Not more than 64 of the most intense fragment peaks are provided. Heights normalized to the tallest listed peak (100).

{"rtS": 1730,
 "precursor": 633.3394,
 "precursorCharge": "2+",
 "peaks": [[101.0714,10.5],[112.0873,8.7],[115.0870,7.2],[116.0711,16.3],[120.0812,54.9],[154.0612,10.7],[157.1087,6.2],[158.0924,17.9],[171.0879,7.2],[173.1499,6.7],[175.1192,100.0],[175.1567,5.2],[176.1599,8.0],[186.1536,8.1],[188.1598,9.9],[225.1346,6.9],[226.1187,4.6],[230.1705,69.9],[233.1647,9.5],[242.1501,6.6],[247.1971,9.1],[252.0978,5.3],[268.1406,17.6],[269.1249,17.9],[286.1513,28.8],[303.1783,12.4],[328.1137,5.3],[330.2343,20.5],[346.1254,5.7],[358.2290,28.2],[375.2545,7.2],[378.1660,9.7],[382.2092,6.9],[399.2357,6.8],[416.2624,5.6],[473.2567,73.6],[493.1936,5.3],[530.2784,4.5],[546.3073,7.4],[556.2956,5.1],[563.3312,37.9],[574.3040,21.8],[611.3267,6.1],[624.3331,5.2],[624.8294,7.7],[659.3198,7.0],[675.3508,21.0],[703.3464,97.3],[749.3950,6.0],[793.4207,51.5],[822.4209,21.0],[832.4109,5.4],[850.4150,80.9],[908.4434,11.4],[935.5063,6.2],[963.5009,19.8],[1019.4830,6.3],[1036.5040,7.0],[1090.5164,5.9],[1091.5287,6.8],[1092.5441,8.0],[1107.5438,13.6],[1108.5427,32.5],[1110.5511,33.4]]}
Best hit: [TMT6plex]-QDTEFIQR
Assignment confidence: 50%
Lower-ranked matches: [TMT6plex]-QDTEFLQR (prob. 50%)
The I/L forms fit the peaks equally well.
Explained peaks (top candidate): 175.1192 y1, 703.3464 b4, 850.4150 b5, 473.2567 b2, 230.1705 tag ion, 120.0812 imm F, 793.4207 y6, 563.3312 y4, 286.1513 y2-NH3, 358.2290 b1, 574.3040 b3, 675.3508 y5-NH3, 822.4209 a5, 330.2343 a1, 963.5009 b6, 158.0924 y1-NH3, 303.1783 y2, 908.4434 y7, 101.0714 imm Q, 378.1660 internal TEF, 112.0873 imm R-NH3, 624.8294 precursor-NH3++, 546.3073 a3, 399.2357 y3-NH3, 242.1501 internal IQ, 157.1087 y1-H2O, 935.5063 a6, 346.1254 internal DTE, 416.2624 y3, 832.4109 b5-H2O, 493.1936 internal DTEF, 328.1137 internal DTE-H2O, 624.3331 precursor-H2O++, 556.2956 b3-H2O

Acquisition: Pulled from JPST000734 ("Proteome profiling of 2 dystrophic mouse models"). The analysed material came from Mus musculus. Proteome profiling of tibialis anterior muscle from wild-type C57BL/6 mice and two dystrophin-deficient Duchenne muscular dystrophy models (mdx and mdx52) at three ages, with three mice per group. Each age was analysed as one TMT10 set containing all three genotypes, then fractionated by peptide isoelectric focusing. Experimental condition: strain: C57BL/6 background; material: tibialis anterior muscle; health: mixed: healthy and Duchenne muscular dystrophy models; time: 80 weeks of age; multiplexed genotypes: wild type, mdx, mdx52 (3 mice each); fraction: IEF fraction 34. Cleavage enzyme: trypsin. Instrument used: Q Exactive. Fragmentation used: HCD.